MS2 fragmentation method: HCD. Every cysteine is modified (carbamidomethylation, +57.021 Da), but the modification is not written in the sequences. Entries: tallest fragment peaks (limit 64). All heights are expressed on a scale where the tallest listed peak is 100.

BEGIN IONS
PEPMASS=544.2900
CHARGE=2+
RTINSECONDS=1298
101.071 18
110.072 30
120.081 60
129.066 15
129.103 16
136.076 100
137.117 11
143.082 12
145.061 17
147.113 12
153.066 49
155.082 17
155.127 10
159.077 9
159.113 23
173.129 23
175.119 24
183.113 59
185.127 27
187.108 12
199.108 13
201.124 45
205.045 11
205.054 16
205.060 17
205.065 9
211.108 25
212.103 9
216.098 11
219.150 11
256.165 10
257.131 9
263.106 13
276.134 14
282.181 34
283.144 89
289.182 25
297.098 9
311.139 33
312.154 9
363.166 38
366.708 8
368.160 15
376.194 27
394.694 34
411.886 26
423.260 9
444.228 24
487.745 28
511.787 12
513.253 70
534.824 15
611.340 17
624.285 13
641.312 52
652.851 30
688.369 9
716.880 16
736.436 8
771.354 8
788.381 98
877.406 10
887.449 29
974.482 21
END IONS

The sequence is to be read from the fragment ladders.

The 2+ precursor at m/z 544.2900 corresponds to a neutral mass of 1086.565 Da.

From a start of water plus a proton (19.018), the y ions read from the C-terminal end:
y1 175.119: +156.101 = R
y3 376.194: +201.075 = a gap that fits N + S (order open)
y4 513.253: +137.059 = H
y5 641.312: +128.059 = Q
y6 788.381: +147.069 = F
y7 887.449: +99.068 = V
y8 974.482: +87.033 = S
From the last y ion to the intact peptide (MH+): 113.09 = L/I

That gives LSVFQH<gap 201.075>R; these steps do not settle the rest. L = Leu or Ile.

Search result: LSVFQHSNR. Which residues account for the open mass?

201.075: SN, 201.075 by calculation
Calculated mass 1086.557 Da; observed 1086.565 Da.

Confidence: fairly confident
Ions assigned: 101.07 = imm. Q | 110.07 = imm. H | 120.08 = imm. F | 159.11 = internal-SV-CO | 173.13 = a2 | 175.12 = y1 | 183.11 = b2-H2O | 187.11 = internal-SV | 201.12 = b2 | 257.13 = y4^2 | 276.13 = internal-FQ | 282.18 = b3-H2O | 312.15 = y5-H2O^2 | 376.19 = y3 | 394.69 = y6^2 | 444.23 = y7^2 | 487.75 = y8^2 | 513.25 = y4 | 624.29 = y5-NH3 | 641.31 = y5 | 771.35 = y6-NH3 | 788.38 = y6 | 887.45 = y7 | 974.48 = y8